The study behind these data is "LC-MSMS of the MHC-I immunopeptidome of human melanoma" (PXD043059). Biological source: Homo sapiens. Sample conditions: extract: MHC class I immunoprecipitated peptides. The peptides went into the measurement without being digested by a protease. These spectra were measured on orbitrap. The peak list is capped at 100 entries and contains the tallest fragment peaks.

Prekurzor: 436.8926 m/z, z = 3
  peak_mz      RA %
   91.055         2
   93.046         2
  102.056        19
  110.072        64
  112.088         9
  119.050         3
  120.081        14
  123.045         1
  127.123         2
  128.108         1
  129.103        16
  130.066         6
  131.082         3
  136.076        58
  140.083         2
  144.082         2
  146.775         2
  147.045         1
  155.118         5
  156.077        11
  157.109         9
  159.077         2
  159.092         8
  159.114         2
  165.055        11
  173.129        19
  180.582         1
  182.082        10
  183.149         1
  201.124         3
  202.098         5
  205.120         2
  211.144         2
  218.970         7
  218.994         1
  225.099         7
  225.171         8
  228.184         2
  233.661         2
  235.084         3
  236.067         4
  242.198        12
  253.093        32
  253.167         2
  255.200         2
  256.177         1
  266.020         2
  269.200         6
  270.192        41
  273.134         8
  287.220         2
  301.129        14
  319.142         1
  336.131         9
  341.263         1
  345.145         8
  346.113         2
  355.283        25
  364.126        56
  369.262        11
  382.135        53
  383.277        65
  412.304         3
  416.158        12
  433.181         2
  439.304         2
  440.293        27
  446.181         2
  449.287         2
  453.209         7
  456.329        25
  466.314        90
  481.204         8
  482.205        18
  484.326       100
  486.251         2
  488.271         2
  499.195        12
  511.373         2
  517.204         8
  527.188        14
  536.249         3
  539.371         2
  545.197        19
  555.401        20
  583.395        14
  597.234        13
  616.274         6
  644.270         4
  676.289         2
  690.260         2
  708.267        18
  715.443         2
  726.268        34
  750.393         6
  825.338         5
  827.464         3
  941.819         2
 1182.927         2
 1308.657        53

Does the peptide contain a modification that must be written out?
Modifications to report: none.

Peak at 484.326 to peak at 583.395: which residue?
A gap of 99.069 fits valine (V), residue mass 99.068.

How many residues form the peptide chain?
Residues: 10.

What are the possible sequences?
RILTVEDHYY, 99%

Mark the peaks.
484.326 (b_4) | 466.314 (b_4-H2O) | 383.277 (b_3) | 110.072 (Imm-H) | 136.076 (Imm-Y) | 364.126 (internal-EDH-H2O) | 382.135 (internal-EDH) | 1308.657 (parent) | 270.192 (b_2) | 726.268 (y_5) | 253.093 (internal-DH) | 456.329 (a_4) | 355.283 (a_3) | 555.401 (a_5) | 173.129 (internal-TV-CO) | 102.056 (Imm-E) | 545.197 (internal-EDHY) | 708.267 (y_5-H2O) | 482.205 (y_3) | 301.129 (internal-HY) | 583.395 (b_5) | 597.234 (y_4) | 416.158 (internal-DHY) | 242.198 (a_2) | 182.082 (y_1) | 112.088 (Imm-R-NH3) | 345.145 (y_2) | 273.134 (internal-HY-CO) | 481.204 (internal-VEDH) | 225.099 (internal-DH-CO) | 825.338 (y_6) | 827.464 (b_7) | 201.124 (internal-TV) | 253.167 (b_2-NH3) | 233.661 (b_4-H2O(2+))

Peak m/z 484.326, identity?
m/z 484.326 corresponds to b_4, i.e. the first 4 residues (RILT), charge 1+.

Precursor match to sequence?
We calculate m/z 436.8909, so the error is +3.8 ppm.

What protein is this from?
Transketolase (TKT, P29401), residues 555 to 564.